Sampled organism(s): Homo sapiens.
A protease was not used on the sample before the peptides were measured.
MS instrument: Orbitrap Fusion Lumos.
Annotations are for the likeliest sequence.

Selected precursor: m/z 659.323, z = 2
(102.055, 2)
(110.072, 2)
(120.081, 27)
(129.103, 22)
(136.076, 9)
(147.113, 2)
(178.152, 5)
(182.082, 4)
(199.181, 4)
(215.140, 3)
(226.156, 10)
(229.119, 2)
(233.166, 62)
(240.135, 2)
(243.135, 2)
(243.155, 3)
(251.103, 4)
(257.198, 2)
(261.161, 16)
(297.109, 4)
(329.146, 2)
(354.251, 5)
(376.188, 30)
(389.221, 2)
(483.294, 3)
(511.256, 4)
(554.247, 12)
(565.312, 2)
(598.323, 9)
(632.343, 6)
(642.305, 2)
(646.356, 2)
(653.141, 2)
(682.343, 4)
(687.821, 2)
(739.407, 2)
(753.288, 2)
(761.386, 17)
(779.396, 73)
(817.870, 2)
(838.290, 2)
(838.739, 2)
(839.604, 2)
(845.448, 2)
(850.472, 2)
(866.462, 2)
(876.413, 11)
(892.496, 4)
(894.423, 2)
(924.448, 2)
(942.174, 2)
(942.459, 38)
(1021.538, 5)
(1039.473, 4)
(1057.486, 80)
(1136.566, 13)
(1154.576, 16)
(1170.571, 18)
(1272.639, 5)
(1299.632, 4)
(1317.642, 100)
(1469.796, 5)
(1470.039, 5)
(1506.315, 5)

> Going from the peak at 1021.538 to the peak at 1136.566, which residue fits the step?
Difference 115.028, in line with aspartate (D) (residue mass 115.027).

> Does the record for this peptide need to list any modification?
None to report.

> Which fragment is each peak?
182.082	y1 +Y
297.109	y2 +D
554.247	y4 +KE
682.343	y5 +K
779.396	y6 +P
942.459	y7 +Y
1057.486	y8 +D
1170.571	y9 +I
261.161	b2 +FI
376.188	b3 +D
892.496	b7
1021.538	b8 +E
1136.566	b9 +D
761.386	y6-H2O
924.448	y7-H2O
1039.473	y8-H2O
233.166	a2
1317.642	p
226.156	internal-PK
229.119	internal-ID
257.198	internal-KK
354.251	internal-PKK
389.221	internal-YPK
483.294	internal-PKKE
598.323	internal-PKKED
102.055	E immonium
120.081	F immonium
136.076	Y immonium

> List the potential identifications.
FIDYPKKEDY
Confidence: 99%